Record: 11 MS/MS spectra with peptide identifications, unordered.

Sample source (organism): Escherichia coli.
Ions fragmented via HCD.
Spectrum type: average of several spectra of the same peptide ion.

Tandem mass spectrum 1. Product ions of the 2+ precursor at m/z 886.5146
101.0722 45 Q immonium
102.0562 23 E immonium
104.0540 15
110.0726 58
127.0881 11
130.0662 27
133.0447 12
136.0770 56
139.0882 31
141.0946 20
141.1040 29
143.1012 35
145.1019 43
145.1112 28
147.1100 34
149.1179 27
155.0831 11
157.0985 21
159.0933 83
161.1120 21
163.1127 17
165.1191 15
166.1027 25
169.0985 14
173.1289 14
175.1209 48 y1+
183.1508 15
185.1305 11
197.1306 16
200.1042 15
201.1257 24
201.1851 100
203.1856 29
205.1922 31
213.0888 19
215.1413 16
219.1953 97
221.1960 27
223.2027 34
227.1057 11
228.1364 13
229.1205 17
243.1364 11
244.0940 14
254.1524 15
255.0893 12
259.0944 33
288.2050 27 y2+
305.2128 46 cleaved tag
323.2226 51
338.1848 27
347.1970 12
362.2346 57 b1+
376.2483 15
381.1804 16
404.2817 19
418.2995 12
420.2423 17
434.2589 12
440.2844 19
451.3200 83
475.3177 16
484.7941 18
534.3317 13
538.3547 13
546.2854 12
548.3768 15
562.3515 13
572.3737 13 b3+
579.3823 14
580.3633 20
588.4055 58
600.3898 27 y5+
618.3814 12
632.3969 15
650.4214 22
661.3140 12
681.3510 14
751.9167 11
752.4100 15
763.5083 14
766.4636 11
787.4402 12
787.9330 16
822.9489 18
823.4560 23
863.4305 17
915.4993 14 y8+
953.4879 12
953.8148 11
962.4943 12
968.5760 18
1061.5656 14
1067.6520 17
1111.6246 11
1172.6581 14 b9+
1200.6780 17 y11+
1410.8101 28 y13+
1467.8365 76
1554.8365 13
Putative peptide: (itraq8)-GPITALAEDLAQLR [90%]

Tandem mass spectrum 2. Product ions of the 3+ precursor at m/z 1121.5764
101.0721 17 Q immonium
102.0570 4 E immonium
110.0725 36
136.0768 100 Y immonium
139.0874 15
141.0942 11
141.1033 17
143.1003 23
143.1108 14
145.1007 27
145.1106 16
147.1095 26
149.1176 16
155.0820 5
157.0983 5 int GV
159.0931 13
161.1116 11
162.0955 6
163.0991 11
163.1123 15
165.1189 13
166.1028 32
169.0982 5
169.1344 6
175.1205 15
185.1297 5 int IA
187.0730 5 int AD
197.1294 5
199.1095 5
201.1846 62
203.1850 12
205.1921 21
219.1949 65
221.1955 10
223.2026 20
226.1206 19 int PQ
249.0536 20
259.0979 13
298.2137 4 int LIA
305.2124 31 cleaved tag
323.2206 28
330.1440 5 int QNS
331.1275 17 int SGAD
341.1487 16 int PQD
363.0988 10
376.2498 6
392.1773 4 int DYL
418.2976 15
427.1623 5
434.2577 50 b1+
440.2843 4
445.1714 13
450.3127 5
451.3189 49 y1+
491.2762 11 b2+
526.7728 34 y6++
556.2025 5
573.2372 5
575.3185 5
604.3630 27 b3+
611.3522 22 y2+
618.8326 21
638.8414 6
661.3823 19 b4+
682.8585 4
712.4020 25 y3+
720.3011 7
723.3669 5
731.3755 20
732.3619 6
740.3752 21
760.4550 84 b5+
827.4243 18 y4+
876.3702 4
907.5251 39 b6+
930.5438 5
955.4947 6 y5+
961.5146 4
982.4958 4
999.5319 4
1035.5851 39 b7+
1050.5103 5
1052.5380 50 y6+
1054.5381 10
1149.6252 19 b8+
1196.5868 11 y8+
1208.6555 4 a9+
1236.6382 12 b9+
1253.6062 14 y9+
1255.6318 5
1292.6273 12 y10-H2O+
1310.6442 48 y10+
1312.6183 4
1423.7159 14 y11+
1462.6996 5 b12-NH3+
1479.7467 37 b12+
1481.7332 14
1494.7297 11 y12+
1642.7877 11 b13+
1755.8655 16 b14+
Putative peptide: (itraq8)-EGLGVFQNSGADYLIAIGGGSPQDTC(cam)K(itraq8) [99%]

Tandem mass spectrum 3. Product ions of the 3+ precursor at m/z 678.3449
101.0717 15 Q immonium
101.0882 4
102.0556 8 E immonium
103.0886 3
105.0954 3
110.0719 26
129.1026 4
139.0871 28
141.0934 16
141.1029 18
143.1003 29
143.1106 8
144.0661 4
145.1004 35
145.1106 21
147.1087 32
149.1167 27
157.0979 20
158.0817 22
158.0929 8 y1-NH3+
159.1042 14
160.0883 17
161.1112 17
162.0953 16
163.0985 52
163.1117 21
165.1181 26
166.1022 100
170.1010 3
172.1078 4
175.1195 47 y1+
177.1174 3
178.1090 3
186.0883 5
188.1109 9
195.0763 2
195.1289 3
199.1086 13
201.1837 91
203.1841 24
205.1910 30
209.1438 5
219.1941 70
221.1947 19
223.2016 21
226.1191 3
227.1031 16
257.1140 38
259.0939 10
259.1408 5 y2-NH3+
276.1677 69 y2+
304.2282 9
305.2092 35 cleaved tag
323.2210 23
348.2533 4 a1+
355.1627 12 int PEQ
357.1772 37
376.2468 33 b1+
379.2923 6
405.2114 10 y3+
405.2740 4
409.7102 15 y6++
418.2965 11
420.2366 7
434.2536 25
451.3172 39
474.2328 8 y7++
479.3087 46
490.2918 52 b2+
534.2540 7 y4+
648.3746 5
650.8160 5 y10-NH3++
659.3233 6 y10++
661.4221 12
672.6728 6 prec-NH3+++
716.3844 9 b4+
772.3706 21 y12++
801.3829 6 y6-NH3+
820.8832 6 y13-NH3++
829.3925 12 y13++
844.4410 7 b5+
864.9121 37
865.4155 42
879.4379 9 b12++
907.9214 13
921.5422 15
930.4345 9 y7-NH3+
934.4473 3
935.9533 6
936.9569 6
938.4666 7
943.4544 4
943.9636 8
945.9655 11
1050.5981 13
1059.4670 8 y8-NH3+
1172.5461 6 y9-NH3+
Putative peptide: (itraq8)-ANPEQLEEQREETR [99%]

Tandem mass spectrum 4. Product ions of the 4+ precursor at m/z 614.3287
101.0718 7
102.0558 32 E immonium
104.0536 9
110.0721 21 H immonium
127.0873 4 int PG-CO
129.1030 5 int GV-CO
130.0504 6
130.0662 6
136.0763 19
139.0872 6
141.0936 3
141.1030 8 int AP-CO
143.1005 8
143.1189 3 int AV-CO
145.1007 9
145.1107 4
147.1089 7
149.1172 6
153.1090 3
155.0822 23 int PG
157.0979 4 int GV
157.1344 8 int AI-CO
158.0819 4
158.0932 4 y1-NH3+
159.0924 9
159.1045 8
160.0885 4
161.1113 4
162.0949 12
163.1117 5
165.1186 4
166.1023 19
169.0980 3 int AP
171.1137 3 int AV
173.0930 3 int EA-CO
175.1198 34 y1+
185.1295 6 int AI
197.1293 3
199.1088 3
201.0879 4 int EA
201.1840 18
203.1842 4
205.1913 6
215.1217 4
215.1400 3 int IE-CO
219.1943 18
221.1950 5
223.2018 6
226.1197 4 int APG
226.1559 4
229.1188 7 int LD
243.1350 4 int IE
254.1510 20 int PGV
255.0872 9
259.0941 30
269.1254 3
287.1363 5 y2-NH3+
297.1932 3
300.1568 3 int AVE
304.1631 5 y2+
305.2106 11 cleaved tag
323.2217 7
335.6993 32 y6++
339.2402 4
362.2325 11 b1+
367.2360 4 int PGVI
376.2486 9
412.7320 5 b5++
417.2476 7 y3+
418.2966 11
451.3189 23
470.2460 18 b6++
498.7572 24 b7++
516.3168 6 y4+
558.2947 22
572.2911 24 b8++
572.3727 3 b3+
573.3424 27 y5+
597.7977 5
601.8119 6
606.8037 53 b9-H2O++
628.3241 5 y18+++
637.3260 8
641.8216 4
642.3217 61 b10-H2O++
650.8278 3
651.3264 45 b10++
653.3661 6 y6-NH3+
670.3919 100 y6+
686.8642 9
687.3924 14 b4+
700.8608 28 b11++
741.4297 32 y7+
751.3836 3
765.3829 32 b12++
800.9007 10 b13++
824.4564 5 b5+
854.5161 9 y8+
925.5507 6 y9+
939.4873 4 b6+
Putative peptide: (itraq8)-GPLDHDGFSAVEAIAPGVIER [99%]

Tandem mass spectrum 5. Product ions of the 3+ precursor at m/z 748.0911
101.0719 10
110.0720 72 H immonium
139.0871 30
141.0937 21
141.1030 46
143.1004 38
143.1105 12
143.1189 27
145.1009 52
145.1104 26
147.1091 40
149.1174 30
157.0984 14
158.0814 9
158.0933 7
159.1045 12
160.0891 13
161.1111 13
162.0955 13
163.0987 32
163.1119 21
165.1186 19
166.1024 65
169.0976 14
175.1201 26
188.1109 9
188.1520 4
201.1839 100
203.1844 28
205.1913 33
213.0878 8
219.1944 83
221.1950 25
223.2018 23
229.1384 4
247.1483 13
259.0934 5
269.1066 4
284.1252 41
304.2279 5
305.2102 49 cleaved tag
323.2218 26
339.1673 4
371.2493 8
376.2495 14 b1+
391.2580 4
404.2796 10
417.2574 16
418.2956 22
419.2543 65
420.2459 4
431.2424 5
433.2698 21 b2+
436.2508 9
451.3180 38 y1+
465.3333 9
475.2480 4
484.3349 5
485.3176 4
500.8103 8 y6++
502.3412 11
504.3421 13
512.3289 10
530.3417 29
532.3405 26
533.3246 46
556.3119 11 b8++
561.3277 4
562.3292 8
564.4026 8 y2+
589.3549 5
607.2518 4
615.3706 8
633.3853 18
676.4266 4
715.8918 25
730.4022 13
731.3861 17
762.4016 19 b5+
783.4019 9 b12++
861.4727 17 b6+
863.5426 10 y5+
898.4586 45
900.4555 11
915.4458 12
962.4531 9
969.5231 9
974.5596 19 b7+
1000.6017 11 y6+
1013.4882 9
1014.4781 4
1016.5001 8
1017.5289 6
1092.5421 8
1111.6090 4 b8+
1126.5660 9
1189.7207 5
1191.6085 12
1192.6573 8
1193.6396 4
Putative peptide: (itraq8)-AGNTNVIHMHGELLK(itraq8) [90%]

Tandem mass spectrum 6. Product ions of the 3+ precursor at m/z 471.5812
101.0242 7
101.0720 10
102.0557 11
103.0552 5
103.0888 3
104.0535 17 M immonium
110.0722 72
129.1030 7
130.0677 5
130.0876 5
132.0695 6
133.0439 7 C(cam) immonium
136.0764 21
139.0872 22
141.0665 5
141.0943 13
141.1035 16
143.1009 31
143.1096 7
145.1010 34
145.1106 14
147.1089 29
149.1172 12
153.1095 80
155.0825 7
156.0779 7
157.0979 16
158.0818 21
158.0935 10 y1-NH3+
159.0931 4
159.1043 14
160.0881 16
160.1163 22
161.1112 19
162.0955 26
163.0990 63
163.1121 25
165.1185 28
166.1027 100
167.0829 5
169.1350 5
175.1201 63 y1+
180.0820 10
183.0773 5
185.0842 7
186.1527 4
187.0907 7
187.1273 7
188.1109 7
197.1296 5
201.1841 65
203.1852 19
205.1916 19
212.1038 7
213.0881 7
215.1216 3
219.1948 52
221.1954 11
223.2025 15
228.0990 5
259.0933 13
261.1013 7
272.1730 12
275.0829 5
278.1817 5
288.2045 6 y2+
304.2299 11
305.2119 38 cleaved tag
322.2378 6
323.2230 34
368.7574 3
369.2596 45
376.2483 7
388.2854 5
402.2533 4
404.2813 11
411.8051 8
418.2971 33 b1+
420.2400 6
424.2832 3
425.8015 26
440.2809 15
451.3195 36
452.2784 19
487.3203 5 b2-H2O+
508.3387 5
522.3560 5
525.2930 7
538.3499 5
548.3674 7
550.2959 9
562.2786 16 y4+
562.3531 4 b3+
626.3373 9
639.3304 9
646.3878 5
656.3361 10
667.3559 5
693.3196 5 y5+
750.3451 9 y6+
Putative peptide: (itraq8)-ISGTGMC(cam)NIR [90%]

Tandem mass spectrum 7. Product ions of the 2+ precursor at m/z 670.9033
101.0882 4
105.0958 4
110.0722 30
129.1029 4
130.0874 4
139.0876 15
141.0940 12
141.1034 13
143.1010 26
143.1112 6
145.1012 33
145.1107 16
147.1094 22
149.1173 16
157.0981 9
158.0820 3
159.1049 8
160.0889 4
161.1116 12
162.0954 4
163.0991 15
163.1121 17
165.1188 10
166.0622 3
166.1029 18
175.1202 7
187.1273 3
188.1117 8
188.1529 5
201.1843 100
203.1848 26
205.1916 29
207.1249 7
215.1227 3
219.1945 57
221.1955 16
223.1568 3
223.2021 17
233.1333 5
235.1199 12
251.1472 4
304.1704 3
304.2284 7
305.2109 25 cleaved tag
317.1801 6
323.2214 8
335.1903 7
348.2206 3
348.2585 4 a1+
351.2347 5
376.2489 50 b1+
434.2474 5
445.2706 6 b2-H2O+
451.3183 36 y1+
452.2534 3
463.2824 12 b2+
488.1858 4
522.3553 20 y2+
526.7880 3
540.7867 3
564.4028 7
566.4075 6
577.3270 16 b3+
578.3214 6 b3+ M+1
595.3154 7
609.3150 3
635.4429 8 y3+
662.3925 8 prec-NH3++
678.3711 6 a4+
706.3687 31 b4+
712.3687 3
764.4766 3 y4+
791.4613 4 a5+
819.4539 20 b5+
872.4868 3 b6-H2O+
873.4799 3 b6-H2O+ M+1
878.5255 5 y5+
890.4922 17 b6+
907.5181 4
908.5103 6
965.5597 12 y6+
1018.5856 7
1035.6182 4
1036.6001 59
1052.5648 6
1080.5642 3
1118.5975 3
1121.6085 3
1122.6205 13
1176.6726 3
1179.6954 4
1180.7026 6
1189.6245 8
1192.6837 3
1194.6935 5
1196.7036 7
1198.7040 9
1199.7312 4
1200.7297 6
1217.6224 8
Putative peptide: (itraq8)-ASNELAK(itraq8) [99%]

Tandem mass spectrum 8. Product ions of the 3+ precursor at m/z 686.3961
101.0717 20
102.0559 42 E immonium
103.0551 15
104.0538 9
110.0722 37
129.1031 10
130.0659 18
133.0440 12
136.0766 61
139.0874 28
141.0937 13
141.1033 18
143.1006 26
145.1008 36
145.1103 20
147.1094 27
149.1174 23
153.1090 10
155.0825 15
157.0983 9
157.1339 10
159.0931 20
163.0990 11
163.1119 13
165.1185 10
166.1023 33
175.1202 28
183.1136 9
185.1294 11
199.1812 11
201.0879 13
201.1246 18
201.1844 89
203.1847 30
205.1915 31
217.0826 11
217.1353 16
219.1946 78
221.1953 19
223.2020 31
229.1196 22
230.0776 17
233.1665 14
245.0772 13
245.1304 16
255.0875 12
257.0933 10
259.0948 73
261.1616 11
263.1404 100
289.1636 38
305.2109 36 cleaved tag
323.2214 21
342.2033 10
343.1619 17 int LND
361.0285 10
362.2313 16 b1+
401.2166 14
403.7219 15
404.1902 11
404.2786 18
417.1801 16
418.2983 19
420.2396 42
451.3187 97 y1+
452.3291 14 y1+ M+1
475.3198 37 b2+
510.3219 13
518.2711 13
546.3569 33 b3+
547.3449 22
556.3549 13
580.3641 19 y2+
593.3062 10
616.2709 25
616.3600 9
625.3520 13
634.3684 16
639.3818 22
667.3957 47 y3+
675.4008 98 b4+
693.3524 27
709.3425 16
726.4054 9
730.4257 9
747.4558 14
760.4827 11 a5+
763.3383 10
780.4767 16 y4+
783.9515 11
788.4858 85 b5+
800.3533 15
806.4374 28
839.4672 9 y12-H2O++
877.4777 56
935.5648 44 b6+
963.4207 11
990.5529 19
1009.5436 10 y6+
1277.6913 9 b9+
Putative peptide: (itraq8)-GLAELFLNDLSEK(itraq8) [99%]

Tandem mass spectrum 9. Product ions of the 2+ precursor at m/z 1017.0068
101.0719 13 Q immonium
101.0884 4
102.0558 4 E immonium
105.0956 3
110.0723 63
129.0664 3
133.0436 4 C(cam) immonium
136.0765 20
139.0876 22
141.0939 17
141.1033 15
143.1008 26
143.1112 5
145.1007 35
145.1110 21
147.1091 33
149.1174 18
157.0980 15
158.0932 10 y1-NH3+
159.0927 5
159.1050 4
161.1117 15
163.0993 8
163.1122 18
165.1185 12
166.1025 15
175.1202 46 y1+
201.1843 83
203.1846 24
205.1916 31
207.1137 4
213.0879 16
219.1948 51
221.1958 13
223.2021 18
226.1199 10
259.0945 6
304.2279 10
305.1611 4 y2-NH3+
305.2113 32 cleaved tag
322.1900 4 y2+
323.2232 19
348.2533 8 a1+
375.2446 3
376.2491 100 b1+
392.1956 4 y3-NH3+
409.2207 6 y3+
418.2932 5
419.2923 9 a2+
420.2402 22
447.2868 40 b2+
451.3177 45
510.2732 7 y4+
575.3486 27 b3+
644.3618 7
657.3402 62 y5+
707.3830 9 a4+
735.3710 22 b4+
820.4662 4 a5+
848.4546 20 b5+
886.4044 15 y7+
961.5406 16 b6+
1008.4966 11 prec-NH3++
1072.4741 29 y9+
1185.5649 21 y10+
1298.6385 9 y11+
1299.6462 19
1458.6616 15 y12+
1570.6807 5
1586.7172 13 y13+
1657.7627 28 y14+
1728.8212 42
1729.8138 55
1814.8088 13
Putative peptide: (itraq8)-AAQC(cam)LLGENDFTSFR [99%]

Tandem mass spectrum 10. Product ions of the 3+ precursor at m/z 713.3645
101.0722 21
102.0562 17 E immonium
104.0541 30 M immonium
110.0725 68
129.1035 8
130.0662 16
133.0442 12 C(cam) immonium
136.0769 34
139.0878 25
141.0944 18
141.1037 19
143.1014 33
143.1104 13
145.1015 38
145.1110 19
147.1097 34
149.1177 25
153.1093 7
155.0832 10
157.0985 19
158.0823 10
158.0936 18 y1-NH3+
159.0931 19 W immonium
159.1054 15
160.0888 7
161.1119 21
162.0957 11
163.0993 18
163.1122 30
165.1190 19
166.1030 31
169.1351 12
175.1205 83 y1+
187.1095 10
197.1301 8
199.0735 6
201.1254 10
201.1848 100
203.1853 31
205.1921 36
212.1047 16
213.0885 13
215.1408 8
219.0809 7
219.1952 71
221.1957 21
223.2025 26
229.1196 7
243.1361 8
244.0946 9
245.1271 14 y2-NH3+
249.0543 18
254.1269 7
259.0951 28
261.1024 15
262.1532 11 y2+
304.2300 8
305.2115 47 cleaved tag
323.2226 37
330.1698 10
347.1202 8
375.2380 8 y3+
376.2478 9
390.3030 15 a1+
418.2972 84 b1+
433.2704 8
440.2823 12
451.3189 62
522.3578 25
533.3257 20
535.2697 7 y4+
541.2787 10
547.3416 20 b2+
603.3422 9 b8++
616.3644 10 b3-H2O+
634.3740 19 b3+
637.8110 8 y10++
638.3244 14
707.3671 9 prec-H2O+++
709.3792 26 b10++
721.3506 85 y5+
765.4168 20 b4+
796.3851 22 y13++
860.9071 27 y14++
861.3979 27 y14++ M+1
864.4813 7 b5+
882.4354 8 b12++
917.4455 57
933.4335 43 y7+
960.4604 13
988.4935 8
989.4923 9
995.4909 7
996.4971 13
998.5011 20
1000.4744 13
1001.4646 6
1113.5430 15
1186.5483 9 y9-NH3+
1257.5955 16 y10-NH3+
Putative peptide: (itraq8)-IESMVANRPDWC(cam)ISR [99%]

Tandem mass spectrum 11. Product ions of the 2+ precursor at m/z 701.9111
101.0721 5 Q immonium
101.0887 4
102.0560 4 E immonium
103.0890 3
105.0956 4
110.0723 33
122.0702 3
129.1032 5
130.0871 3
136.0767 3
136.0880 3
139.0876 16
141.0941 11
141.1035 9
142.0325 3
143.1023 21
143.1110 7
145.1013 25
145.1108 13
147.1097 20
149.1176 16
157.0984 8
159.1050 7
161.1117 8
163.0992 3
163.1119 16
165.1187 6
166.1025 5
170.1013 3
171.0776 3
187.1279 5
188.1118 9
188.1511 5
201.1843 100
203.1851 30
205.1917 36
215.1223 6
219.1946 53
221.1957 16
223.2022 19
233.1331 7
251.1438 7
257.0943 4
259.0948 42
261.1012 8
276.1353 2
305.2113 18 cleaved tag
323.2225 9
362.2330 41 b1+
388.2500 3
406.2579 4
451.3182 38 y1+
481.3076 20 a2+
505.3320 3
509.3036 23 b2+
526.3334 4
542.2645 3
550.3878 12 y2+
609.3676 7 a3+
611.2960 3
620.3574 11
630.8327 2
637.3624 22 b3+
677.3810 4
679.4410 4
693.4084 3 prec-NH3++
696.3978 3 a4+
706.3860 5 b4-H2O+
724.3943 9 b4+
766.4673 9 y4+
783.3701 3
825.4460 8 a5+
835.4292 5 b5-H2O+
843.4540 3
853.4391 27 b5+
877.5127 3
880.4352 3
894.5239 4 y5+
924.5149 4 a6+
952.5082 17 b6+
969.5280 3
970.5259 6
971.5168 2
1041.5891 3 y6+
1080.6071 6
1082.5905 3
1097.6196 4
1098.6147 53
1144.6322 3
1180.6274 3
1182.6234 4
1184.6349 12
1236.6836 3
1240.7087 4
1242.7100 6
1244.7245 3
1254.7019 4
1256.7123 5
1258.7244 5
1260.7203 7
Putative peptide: (itraq8)-GFQSEVK(itraq8) [99%]